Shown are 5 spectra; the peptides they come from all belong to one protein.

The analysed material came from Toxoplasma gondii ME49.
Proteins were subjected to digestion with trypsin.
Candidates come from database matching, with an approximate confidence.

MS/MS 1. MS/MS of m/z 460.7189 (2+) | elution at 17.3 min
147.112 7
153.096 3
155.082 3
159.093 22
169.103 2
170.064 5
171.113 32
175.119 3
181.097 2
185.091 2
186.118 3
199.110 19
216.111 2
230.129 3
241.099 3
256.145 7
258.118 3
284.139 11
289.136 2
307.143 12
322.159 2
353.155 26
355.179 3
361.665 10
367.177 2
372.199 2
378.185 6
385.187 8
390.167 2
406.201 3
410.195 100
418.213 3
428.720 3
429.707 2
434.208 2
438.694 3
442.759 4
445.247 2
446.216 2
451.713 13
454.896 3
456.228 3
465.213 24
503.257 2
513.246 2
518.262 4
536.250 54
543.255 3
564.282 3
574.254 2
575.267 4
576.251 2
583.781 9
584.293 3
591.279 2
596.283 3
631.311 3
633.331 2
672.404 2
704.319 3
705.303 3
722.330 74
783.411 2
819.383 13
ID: TPWASAC(cam)K
How sure: 0.99
Identified fragments: 147.112 is y1 | 159.093 is Imm-W | 171.113 is a2 | 181.097 is b2-H2O | 199.110 is b2 | 256.145 is PW-CO internal | 284.139 is PW internal | 307.143 is y2 | 353.155 is y6-NH3²⁺ | 355.179 is PWA internal | 361.665 is y6²⁺ | 367.177 is b3-H2O | 378.185 is y3 | 385.187 is b3 | 410.195 is y7²⁺ | 451.713 is prec-H2O²⁺ | 456.228 is b4 | 465.213 is y4 | 513.246 is PWASA internal | 536.250 is y5 | 543.255 is b5 | 596.283 is b6-H2O | 704.319 is y6-H2O | 705.303 is y6-NH3 | 722.330 is y6 | 819.383 is y7

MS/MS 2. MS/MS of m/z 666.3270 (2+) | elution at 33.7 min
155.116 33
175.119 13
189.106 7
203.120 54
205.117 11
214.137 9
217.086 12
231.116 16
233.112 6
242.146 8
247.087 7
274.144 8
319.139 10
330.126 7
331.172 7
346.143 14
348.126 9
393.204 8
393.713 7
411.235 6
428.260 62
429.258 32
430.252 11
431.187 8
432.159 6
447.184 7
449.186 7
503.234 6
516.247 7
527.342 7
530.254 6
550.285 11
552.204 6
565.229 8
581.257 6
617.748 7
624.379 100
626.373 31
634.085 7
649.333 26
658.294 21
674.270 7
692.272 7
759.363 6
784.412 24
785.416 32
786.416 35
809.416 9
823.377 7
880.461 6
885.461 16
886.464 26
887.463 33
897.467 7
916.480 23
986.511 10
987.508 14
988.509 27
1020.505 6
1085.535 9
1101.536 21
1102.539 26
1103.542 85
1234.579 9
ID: VMDTTC(cam)PVPGVR
How sure: 0.99
Identified fragments: 175.119 is y1 | 203.120 is a2 | 231.116 is b2 | 346.143 is b3 | 411.235 is y4-NH3 | 428.260 is y4 | 624.379 is y6 | 784.412 is y7 | 885.461 is y8 | 986.511 is y9 | 1101.536 is y10 | 1102.539 is y10 iso1

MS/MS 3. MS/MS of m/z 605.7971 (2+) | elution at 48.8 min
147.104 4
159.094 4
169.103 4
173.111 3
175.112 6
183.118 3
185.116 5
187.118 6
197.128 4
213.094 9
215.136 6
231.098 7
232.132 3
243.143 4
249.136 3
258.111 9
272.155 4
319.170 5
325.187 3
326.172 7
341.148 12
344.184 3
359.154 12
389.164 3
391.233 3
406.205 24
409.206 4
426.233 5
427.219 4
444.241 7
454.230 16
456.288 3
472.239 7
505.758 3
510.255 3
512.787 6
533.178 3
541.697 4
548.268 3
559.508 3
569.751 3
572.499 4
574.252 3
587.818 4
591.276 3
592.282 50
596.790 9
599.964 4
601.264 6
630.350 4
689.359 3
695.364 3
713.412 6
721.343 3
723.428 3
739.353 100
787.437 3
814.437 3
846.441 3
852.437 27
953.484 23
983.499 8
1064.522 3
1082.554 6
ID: GAETLFWSSGR
How sure: 0.99
Identified fragments: 159.094 is Imm-W | 231.098 is ET internal | 258.111 is b3 | 319.170 is y3 | 326.172 is ETL-H2O internal | 341.148 is b4-H2O | 344.184 is ETL internal | 359.154 is b4 | 406.205 is y4 | 454.230 is b5-H2O | 472.239 is b5 | 592.282 is y5 | 596.790 is prec-H2O²⁺ | 721.343 is y6-H2O | 739.353 is y6 | 852.437 is y7 | 953.484 is y8 | 1064.522 is y9-H2O

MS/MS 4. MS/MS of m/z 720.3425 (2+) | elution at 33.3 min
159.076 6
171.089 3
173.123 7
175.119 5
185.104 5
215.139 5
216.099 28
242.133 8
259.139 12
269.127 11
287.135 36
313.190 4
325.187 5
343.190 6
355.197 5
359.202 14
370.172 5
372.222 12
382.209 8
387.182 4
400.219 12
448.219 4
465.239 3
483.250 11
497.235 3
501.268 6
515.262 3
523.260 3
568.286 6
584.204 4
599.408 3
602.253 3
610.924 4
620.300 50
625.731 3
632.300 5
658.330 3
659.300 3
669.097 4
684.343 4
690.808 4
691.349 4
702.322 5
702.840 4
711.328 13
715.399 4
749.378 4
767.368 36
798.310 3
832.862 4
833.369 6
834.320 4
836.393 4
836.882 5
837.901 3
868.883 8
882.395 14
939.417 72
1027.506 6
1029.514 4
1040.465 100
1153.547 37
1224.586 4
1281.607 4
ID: SAGALTGDFPSSSSR
How sure: 0.99
Identified fragments: 159.076 is b2 | 175.119 is y1 | 215.139 is LT internal | 216.099 is b3 | 259.139 is a4 | 269.127 is b4-H2O | 287.135 is b4 | 372.222 is a5 | 382.209 is b5-H2O | 400.219 is b5 | 501.268 is b6 | 620.300 is y6 | 632.300 is y13-H2O²⁺ | 767.368 is y7 | 882.395 is y8 | 939.417 is y9 | 1040.465 is y10 | 1153.547 is y11 | 1224.586 is y12 | 1281.607 is y13

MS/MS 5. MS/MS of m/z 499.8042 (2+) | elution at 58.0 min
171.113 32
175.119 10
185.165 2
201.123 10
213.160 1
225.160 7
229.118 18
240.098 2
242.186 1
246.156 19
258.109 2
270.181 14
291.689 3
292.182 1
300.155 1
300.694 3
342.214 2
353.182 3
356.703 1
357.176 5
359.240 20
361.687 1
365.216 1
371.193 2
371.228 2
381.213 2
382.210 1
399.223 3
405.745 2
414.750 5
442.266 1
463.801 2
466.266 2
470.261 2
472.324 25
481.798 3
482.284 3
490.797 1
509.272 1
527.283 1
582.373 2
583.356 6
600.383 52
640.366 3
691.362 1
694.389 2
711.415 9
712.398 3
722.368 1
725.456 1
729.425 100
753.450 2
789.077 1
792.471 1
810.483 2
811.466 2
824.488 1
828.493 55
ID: GLVEQLLAR
How sure: 0.99
Identified fragments: 171.113 is b2 | 175.119 is y1 | 185.165 is LV-CO internal | 201.123 is VE-CO internal | 213.160 is LV internal | 229.118 is VE internal | 240.098 is EQ-H2O internal | 242.186 is a3 | 246.156 is y2 | 258.109 is EQ internal | 270.181 is b3 | 292.182 is y5-NH3²⁺ | 300.694 is y5²⁺ | 342.214 is y3-NH3 | 353.182 is EQL-H2O internal | 356.703 is y6-NH3²⁺ | 357.176 is VEQ internal | 359.240 is y3 | 365.216 is y6²⁺ | 371.193 is EQL internal | 371.228 is a4 | 381.213 is b4-H2O | 399.223 is b4 | 405.745 is y7-H2O²⁺ | 414.750 is y7²⁺ | 470.261 is LVEQ internal | 472.324 is y4 | 490.797 is prec-H2O²⁺ | 509.272 is b5-H2O | 527.283 is b5 | 583.356 is y5-NH3 | 600.383 is y5 | 640.366 is b6 | 711.415 is y6-H2O | 712.398 is y6-NH3 | 725.456 is a7 | 729.425 is y6 | 753.450 is b7 | 810.483 is y7-H2O | 811.466 is y7-NH3 | 824.488 is b8 | 828.493 is y7

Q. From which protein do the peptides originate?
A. AP2 domain transcription factor AP2XII-1 (AP2XII1, S8EQW3).